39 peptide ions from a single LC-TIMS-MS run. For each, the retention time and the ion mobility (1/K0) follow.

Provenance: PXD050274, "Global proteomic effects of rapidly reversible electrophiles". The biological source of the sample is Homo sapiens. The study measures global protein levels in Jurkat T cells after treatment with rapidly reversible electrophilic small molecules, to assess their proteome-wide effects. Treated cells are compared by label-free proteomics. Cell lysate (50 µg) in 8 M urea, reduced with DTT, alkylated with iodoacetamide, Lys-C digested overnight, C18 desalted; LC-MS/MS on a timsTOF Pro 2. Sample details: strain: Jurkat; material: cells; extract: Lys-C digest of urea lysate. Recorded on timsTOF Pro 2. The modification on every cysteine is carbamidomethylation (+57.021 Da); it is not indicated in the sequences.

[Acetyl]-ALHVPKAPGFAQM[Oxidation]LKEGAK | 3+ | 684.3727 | 30.1 min | 0.999
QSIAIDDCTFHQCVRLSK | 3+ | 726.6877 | 28.3 min | 0.912
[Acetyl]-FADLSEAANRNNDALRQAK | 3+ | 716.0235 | 31.8 min | 0.943
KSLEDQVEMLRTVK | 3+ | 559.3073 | 29.6 min | 0.831
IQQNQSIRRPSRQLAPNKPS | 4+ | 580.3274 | 16.9 min | 0.871
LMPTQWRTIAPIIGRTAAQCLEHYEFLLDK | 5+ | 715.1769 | 49.6 min | 0.930
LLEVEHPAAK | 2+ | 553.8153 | 20.4 min | 0.889
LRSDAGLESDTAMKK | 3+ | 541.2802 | 18.4 min | 0.859
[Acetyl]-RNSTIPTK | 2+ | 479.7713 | 17.3 min | 0.799
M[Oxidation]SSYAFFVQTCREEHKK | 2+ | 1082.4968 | 24.5 min | 1.242
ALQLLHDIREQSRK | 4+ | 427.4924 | 25.0 min | 0.716
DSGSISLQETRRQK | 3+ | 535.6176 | 17.4 min | 0.794
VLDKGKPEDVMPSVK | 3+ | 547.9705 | 23.1 min | 0.888
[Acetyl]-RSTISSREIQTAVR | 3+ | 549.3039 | 24.1 min | 0.856
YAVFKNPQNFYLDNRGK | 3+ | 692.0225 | 29.4 min | 0.928
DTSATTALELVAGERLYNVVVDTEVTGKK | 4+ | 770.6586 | 46.7 min | 0.950
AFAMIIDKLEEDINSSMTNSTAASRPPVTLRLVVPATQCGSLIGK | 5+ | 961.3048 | 49.7 min | 1.102
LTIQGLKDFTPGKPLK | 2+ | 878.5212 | 32.4 min | 1.150
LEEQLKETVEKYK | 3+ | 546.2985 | 25.7 min | 0.809
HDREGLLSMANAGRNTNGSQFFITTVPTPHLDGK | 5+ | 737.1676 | 37.6 min | 1.002
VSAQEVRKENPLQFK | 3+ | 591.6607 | 24.9 min | 0.860
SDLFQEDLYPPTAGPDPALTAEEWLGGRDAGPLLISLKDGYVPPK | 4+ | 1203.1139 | 51.0 min | 1.042
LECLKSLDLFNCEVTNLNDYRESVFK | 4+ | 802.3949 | 44.7 min | 0.956
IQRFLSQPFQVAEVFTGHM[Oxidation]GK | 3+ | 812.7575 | 39.2 min | 1.044
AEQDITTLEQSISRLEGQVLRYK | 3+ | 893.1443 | 47.4 min | 1.092
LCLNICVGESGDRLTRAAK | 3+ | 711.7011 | 30.1 min | 0.954
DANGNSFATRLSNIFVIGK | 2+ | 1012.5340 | 43.8 min | 1.235
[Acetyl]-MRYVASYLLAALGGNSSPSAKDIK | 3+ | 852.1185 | 38.4 min | 1.101
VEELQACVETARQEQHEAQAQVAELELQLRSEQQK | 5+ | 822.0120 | 39.1 min | 1.020
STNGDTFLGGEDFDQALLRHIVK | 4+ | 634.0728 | 41.2 min | 0.850
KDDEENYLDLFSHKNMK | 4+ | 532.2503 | 30.9 min | 0.762
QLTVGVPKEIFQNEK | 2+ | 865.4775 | 32.5 min | 1.152
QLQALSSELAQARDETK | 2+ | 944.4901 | 29.8 min | 1.158
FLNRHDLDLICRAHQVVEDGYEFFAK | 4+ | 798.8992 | 44.4 min | 0.947
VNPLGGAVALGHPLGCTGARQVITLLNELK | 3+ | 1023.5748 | 46.7 min | 1.149
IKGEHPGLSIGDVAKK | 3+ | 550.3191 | 20.8 min | 0.879
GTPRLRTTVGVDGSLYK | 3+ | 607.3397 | 25.3 min | 0.848
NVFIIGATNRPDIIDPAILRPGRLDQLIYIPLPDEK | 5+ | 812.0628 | 48.7 min | 1.034
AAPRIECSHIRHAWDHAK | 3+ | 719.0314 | 18.8 min | 0.912